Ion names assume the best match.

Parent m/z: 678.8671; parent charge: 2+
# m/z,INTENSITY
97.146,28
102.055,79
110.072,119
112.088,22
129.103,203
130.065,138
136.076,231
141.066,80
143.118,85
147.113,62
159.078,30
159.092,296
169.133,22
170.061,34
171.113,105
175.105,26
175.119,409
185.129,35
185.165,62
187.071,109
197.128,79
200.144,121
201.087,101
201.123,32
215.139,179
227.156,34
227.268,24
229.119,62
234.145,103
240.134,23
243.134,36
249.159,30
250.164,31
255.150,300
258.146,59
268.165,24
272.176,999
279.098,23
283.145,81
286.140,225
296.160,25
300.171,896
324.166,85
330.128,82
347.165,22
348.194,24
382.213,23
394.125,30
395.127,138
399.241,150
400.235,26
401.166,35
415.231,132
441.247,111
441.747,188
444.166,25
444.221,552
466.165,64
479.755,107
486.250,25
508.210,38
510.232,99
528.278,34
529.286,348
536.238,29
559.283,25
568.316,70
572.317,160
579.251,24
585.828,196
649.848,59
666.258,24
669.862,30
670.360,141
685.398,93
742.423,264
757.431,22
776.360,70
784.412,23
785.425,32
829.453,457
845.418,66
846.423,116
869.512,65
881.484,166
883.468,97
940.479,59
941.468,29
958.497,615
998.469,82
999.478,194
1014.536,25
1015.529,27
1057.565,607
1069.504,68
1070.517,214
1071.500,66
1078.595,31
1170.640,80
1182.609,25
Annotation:
175.12 → y1 +R
347.17 → y3 +GD
444.22 → y4 +P
572.32 → y5 +K
685.40 → y6 +L
742.42 → y7 +G
829.45 → y8 +S
415.23 → y8++
958.50 → y9 +E
479.76 → y9++
1057.57 → y10 +V
529.29 → y10++
1170.64 → y11 +L
585.83 → y11++
300.17 → b2 +WL
399.24 → b3 +V
528.28 → b4 +E
785.43 → b7 +SGL
1182.61 → b11
940.48 → y9-H2O
941.47 → y9-NH3
272.18 → a2
757.43 → a7
669.86 → p-H2O++
670.36 → p-NH3++
143.12 → int(GL-CO)
171.11 → int(GL)
201.12 → int(VE-CO)
229.12 → int(VE)
240.13 → int(SGL-H2O)
258.15 → int(SGL)
102.06 → imm. E
112.09 → imm. R-NH3
159.09 → imm. W
Candidates, best first:
- WLVESGLKPGDR, probability 99%
Modifications: none
Molecular formula: C61H97N17O18
Precursor mass error: -0.1 ppm
Intensity explained: 58%
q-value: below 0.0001
Species: Paracoccus denitrificans
Residues whose order the peaks leave open: G10-D11

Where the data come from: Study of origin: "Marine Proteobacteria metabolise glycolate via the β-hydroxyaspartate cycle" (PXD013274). organism=Paracoccus denitrificans PD1222. Digestion: trypsin. Which instrument? Q Exactive.